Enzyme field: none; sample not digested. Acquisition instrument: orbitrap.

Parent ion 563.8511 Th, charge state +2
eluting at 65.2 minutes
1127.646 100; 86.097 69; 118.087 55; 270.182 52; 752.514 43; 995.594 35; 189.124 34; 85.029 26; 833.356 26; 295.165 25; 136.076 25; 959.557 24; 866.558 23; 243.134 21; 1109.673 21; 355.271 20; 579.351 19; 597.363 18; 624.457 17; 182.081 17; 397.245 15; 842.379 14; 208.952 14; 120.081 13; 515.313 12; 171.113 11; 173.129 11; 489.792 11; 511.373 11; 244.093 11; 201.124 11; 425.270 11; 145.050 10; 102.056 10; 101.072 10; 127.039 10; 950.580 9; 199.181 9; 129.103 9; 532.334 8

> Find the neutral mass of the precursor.
1125.688 Da = 2 × (m/z − 1.00728).

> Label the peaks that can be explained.
511.373: b(4); 624.457: b(5); 752.514: b(6); 866.558: b(7); 995.594: b(8); 243.134: y(2)-H2O; 425.270: b(7)-NH3 2+; 489.792: b(8)-NH3 2+; 86.097: Imm-L/I; 101.072: Imm-Q; 102.056: Imm-E

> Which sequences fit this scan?
1. KRLLLQNEL [0.99]

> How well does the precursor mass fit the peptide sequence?
Theory gives m/z 563.8508; the error is then +0.6 ppm.

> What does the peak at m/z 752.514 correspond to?
m/z 752.514 is b(6): the first 6 residues (KRLLLQ), charge 1+.

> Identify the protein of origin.
Rho-associated protein kinase 1 (ROCK1, Q13464), residues 782 to 790.

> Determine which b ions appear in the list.
b4, b5, b6, b7 and b8.